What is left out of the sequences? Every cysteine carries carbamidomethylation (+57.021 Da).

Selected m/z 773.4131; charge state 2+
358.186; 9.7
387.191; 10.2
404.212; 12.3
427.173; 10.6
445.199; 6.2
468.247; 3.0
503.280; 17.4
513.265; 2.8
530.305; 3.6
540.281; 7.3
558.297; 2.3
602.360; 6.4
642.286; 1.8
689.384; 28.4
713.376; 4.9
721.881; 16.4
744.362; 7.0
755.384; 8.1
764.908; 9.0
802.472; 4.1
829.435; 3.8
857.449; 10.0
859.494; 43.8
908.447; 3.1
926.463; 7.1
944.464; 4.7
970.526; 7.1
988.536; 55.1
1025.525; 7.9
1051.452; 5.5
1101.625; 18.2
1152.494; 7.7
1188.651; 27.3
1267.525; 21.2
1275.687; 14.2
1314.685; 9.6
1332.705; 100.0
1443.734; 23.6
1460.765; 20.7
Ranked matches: not identified

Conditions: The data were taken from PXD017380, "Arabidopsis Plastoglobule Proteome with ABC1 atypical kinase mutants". Sample organism: Arabidopsis thaliana. Recorded for this sample: strain: Col-0; time: 2.5 weeks growth; medium: soil, 16 hour photoperiod. The proteins underwent trypsin digestion. Run on Q Exactive.